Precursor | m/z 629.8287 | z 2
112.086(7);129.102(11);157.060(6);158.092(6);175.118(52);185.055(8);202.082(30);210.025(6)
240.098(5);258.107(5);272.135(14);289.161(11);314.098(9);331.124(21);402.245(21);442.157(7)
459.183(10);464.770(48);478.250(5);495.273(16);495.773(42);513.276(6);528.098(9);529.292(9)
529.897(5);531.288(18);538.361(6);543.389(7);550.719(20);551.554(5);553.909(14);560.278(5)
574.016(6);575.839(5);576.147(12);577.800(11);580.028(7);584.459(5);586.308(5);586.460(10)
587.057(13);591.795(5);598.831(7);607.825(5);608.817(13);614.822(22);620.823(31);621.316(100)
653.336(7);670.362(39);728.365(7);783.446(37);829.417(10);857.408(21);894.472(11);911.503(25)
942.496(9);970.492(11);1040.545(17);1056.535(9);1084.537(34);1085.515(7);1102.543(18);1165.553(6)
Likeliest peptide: SNEQIREINR
Conf.: 99%
Runners-up: none found
PTMs: none
Theoretical neutral mass: 1257.6426 Da
Mass error: +0.2 ppm
Explained intensity: 67%
Bond coverage: 8 of 9
Protein's organism: Mus musculus
Measured neutral mass: 1257.643 Da
Fragment ions:
m/z 112.09: immonium R-NH3
m/z 158.09: y1-NH3+
m/z 175.12: y1+
m/z 185.06: b2-NH3+
m/z 202.08: b2+
m/z 240.10: int. EQ-H2O
m/z 258.11: int. EQ
m/z 272.14: y2-NH3+
m/z 289.16: y2+
m/z 314.10: b3-NH3+
m/z 331.12: b3+
m/z 402.25: y3+
m/z 442.16: b4-NH3+
m/z 459.18: b4+
m/z 464.77: y7++
m/z 513.28: y4-H2O+
m/z 529.29: y8++
m/z 531.29: y4+
m/z 577.80: y9-NH3++
m/z 586.31: y9++
m/z 620.82: parent-H2O++
m/z 621.32: parent-NH3++
m/z 670.36: y5-NH3+
m/z 728.37: b6+
m/z 783.45: y6-NH3+
m/z 829.42: a7+
m/z 857.41: b7+
m/z 911.50: y7-NH3+
m/z 942.50: a8+
m/z 970.49: b8+
m/z 1040.55: y8-NH3+
m/z 1056.54: a9+
m/z 1084.54: b9+

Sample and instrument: Biological source: Mus musculus. Conditions of this sample: material: keratinocytes; genotype: Cre-inducible TurboID-MAP3K1 transgenic. Digested with trypsin. Recorded with HCD fragmentation (instrument: Orbitrap Eclipse).